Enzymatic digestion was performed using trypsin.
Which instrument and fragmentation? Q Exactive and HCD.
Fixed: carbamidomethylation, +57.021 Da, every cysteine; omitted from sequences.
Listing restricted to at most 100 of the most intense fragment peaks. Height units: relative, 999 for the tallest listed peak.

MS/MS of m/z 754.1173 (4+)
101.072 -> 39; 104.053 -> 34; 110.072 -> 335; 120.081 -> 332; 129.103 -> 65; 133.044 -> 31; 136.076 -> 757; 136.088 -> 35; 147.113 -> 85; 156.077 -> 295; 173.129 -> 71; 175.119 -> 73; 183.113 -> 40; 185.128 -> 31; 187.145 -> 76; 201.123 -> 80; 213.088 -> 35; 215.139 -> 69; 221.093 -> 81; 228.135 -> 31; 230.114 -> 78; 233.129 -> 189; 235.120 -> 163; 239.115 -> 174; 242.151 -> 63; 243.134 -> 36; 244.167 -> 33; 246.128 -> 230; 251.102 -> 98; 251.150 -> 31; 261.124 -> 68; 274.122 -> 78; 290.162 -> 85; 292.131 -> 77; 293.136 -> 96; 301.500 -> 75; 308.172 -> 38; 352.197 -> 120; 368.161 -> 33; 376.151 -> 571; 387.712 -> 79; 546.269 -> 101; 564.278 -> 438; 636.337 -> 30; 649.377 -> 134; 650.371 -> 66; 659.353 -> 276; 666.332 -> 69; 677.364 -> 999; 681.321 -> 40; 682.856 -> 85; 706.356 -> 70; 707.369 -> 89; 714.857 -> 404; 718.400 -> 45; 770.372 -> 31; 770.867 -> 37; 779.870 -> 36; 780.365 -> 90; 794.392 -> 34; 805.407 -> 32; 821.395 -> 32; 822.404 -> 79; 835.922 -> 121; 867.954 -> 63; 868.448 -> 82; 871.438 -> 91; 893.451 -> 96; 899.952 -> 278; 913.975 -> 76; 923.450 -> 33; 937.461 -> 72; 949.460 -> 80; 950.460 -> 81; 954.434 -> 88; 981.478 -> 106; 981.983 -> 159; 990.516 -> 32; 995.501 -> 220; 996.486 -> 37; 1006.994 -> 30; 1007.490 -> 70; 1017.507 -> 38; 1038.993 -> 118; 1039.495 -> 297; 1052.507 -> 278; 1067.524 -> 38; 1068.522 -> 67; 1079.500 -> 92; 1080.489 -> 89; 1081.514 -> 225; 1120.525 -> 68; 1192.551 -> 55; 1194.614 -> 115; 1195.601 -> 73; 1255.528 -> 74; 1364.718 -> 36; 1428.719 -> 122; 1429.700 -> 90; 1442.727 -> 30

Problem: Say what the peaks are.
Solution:
* 156.08 = y1 +H
* 293.14 = y2 +H
* 136.08 = y3+++ +L
* 681.32 = y5 +M[Oxidation]Q
* 794.39 = y6 +I
* 923.45 = y7 +E
* 1081.51 = y9 +SA
* 666.33 = y11++ +HI
* 1428.72 = y12 +P
* 714.86 = y12++
* 835.92 = y14++ +LE
* 871.44 = y15++ +A
* 899.95 = y16++ +G
* 981.48 = y17++ +Y
* 1038.99 = y18++ +D
* 1120.53 = y19++ +Y
* 239.12 = b2 +HT
* 352.20 = b3 +L
* 564.28 = b5 +PD
* 677.36 = b6 +L
* 387.71 = b7++ +P
* 1052.51 = b9 +YD
* 1429.70 = b25++
* 1017.51 = y9-CH4SO
* 1364.72 = y12-CH4SO
* 682.86 = y12-CH4SO++
* 770.37 = y13-H2O++
* 770.87 = y13-NH3++
* 867.95 = y16-CH4SO++
* 1006.99 = y18-CH4SO++
* 546.27 = b5-H2O
* 659.35 = b6-H2O
* 173.13 = int IS-CO
* 183.11 = int IS-H2O
* 185.13 = int AL
* 187.15 = int TL-CO
* 201.12 = int IS
* 213.09 = int PD
* 215.14 = int TL
* 221.09 = int YG
* 233.13 = int PY-CO
* 235.12 = int PH
* 242.15 = int QL
* 243.13 = int LE
* 251.15 = int HI
* 261.12 = int PY
* 292.13 = int YGA
* 376.15 = int PYD
* 101.07 = Q immonium
* 104.05 = M immonium
* 110.07 = H immonium
* 981.98 = y17++ M+1
* 1007.49 = y18-CH4SO++ M+1

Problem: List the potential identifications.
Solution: HTLPDLPYDYGALEPHISAEIM[Oxidation]QLHH 0.99

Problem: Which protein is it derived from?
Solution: Superoxide dismutase (MNSOD, Q9DDJ1, Gallus gallus), residues 28 to 53 (not unique: other genes encoding it, 2).

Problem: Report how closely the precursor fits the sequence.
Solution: We calculate m/z 754.1183, so the error is -1.3 ppm.

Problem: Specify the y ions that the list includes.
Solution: y1, y2, y3, y5, y6, y7, y9, y11, y12, y14, y15, y16, y17, y18 and y19.